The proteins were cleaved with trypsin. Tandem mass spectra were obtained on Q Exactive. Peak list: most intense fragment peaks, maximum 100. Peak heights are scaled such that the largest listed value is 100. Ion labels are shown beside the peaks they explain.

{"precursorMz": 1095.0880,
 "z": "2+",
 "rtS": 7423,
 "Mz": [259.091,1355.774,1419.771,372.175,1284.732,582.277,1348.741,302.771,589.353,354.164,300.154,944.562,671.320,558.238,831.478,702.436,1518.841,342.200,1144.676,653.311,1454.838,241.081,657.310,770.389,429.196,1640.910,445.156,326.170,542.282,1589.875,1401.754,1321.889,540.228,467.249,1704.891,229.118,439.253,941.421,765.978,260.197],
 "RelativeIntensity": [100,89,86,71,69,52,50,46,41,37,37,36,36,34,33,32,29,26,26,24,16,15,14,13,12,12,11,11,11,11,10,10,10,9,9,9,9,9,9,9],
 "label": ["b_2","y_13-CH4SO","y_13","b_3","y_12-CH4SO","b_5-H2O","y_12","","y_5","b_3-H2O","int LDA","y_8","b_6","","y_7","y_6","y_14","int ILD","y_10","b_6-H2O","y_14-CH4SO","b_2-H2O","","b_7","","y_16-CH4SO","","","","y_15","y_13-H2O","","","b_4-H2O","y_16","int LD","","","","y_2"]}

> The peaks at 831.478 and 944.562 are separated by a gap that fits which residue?
gap=113.084; residue=leucine or isoleucine (L/I); residue mass=113.084

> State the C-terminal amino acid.
Lysine, K.

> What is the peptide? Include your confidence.
EEILDAVAGM[Oxidation]TVLELSELIK
Est. probability: 99%

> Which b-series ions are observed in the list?
b2, b3, b6 and b7.

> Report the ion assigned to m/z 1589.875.
At m/z 1589.875 the ion is y_15, which denotes the last 15 residues (AVAGMTVLELSELIK), charge 1+.